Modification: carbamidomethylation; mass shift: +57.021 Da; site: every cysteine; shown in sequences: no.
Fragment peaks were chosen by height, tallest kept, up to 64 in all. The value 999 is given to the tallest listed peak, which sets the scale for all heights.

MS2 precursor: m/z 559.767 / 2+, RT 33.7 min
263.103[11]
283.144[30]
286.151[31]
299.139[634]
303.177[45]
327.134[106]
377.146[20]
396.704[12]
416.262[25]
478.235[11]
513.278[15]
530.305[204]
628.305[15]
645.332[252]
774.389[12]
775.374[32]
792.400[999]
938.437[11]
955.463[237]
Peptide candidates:
1. YYFDNIQR	99%
Modifications: none | Molecular formula: C52H71N13O15 | Cleavages seen: 6 of 7 | Source protein: Uncharacterized protein (CTHT_0022920, G0S4I2) | Protein positions: 154-161 | Precursor neutral mass: 1117.519 Da | Residues the ladder does not order: Q7-R8
Peak identities: 792.400 (y6), 299.139 (a2), 645.332 (y5), 955.463 (y7), 530.305 (y4), 327.134 (b2), 303.177 (y2), 775.374 (y6-17), 286.151 (y2-17), 416.262 (y3), 377.146 (internal FDN), 513.278 (y4-17), 628.305 (y5-17), 396.704 (y6^2+), 774.389 (y6-18), 263.103 (internal FD), 938.437 (y7-17), 478.235 (y7^2+)

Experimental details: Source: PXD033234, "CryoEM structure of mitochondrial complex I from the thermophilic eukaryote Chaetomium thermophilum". The sample was prepared from Thermochaetoides thermophila. Sample conditions: material: purified mitochondrial complex I. Digestion of the proteins employed trypsin. MS2 spectra: HCD, acquired on Orbitrap Fusion Lumos.